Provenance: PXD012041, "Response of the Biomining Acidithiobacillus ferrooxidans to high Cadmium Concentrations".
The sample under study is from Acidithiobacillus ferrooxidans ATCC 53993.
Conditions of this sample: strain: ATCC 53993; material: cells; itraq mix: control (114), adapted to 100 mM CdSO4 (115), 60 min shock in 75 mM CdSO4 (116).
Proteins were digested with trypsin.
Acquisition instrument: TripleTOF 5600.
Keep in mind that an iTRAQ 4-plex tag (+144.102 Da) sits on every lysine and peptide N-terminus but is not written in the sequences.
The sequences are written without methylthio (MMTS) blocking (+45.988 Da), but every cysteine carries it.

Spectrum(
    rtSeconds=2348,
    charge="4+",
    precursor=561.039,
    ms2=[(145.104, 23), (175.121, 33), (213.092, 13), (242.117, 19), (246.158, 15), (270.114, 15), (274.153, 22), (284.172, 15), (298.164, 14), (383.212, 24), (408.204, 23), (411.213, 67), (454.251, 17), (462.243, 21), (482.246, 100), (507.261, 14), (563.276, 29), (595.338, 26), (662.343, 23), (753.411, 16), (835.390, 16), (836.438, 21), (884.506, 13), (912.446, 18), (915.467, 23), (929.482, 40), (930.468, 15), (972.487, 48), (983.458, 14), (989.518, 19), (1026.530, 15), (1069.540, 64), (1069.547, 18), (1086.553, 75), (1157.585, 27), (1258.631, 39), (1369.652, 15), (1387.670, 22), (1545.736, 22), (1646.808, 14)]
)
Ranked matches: {"EHALTGTETAPGNRVTGTER": 0.99}
Molecular formula: C89[13C]3H153N30[15N]O34 | Theoretical neutral mass: 2240.1267 Da | Matched intensity: 71% | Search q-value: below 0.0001 | Measured neutral mass: 2240.127 Da | Residues whose order the peaks leave open: G12-R14, T16-E19
Fragment assignments: y1 175.12, a1 246.16, b1 274.15, b4 2+ 298.16, a2 383.21, b2 411.21, a3 454.25, b3 482.25, y5 563.28, b4 595.34, y6 662.34, b6 753.41, b7-H2O 836.44, y8-NH3 915.47, y9-NH3 972.49, y9 989.52, y10-NH3 1069.54, y10 1086.55, y11 1157.59, y12 1258.63, y13 1387.67, y15 1545.74, y16 1646.81